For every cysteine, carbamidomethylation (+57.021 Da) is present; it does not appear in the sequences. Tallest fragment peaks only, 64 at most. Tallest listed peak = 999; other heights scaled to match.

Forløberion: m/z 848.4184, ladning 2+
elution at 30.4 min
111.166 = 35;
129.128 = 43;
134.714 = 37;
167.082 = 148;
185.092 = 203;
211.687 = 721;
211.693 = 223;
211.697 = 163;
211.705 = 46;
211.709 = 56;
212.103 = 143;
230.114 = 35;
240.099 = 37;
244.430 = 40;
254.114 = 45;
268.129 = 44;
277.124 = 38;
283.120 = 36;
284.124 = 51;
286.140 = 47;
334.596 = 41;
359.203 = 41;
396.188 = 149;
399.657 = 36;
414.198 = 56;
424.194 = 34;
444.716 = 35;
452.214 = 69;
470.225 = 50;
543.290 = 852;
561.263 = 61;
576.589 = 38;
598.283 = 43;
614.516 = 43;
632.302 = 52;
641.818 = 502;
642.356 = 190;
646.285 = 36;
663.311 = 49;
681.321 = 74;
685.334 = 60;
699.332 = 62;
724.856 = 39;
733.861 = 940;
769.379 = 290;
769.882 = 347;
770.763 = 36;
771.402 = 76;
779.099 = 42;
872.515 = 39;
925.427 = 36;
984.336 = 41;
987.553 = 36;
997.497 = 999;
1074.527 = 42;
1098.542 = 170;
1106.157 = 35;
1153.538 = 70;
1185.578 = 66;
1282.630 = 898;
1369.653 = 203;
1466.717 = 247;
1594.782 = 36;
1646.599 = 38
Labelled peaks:
* 997.497 = y9
* 733.861 = y14++
* 1282.630 = y12
* 543.290 = y5
* 641.818 = y12++
* 769.882 = y15++ 13C
* 769.379 = y15++
* 1466.717 = y14
* 1369.653 = y13
* 185.092 = internal-PS
* 642.356 = y6
* 1098.542 = y10
* 396.188 = b5-H2O
* 167.082 = internal-PS-H2O
* 212.103 = b3-H2O
* 771.402 = y7
* 681.321 = b8-H2O
* 1153.538 = b12
* 1185.578 = y11
* 699.332 = b8
* 685.334 = y13++
* 414.198 = b5
* 470.225 = internal-PSPST
* 286.140 = internal-PST
* 268.129 = internal-PST-H2O
* 598.283 = b7
* 359.203 = y3
* 724.856 = y14-H2O++
* 925.427 = b10
* 230.114 = b3
Leading candidate: ASAPSPSTPEEVPSPSR
Est. probability: 0.99
Alternative assignments: none
Molecular formula: C71H114N20O28
Mass error: +6.5 ppm
Matched intensity: 75%
Cleavages seen: 11 of 16
Protein: Zinc finger protein with KRAB and SCAN domains 2 (ZKSCAN2, Q63HK3)
Position in protein: 587-603
Species: Homo sapiens
Precursor neutral mass: 1694.822 Da
Residues the ladder does not order: A1-S2, P9-E10, P13-S14, P15-R17

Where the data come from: Source species: Homo sapiens. The sample: strain: U2OS; material: cells; extract: SUMO-modified peptides enriched; method: Q Exactive HF, fractionated; fraction: fraction 2. Peptides were produced with trypsin as the protease. Note that fragmentation was by HCD.